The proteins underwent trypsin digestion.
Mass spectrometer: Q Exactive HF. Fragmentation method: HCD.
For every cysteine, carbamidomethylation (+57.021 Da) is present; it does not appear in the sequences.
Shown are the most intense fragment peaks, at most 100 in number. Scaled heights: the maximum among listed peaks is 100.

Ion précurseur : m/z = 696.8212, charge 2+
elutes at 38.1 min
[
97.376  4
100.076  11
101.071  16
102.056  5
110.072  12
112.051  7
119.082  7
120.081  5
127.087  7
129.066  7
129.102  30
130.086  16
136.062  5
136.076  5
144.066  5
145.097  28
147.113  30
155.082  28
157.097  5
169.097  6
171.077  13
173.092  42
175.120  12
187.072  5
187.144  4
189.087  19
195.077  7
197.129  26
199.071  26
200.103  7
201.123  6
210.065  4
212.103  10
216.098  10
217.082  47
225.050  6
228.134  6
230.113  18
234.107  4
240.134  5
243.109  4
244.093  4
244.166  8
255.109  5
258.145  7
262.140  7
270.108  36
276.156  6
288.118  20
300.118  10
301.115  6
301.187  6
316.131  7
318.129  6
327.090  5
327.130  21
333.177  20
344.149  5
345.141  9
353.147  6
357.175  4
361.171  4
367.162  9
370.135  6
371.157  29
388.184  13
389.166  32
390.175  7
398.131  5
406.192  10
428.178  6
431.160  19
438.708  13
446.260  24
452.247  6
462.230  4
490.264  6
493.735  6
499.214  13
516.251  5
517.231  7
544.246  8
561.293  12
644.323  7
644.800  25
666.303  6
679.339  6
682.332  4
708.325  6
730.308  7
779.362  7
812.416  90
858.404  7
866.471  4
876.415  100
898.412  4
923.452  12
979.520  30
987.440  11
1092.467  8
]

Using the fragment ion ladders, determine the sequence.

The precursor m/z of 696.8212 at charge 2+ translates to a neutral mass of 1391.628 Da.

y-ion ladder, read starting at the C-terminus, from H2O plus a proton (19.018):
y1 147.113: +128.095 = K
y2 276.156: +129.043 = E
y3 333.177: +57.021 = G
y4 446.260: +113.083 = L/I
y5 561.293: +115.033 = D
y6 708.325: +147.032 = M(+15.99)
y7 779.362: +71.037 = A
y8 876.415: +97.053 = P
The gap from the last y ion to the whole peptide (MH+) is 516.22, which corresponds to a stretch that the mass alone does not identify

Start at 1.007 (a proton) and follow the b series from the N-terminus:
b2 173.092: +172.085 = a gap that may be A + T (this step gives no order)
b3 288.118: +115.026 = D
b4 389.166: +101.048 = T
b5 517.231: +128.065 = Q

Combined: [172.085]DTQPAM[Oxidation]DLGEK. These steps give only the mass of each gap. Leu and Ile weigh the same, so both are written L.

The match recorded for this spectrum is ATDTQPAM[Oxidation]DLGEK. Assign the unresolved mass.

AT weighs 172.085, for the gap of 172.085.
Calculated mass 1391.624 Da; observed 1391.628 Da.

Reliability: confident
Ions assigned: 101.071 (Imm-Q); 102.056 (Imm-E); 129.102 (y1-H2O); 130.086 (y1-NH3); 145.097 (a2); 147.113 (y1); 155.082 (b2-H2O); 173.092 (b2); 258.145 (y2-H2O); 270.108 (b3-H2O); 276.156 (y2); 288.118 (b3); 300.118 (int(TDT-H2O)); 316.131 (int(PAM[Oxidation])); 318.129 (int(TDT)); 327.130 (int(DTQ-H2O)); 333.177 (y3); 345.141 (int(DTQ)); 361.171 (a4); 371.157 (b4-H2O); 389.166 (b4); 431.160 (int(PAM[Oxidation]D)); 438.708 (y8++); 446.260 (y4); 493.735 (y9-H2O++); 499.214 (b5-H2O); 517.231 (b5); 544.246 (int(PAM[Oxidation]DL)); 561.293 (y5); 644.323 (y6-CH4SO); 708.325 (y6); 779.362 (y7); 812.416 (y8-CH4SO); 858.404 (y8-H2O); 876.415 (y8); 987.440 (y9-NH3)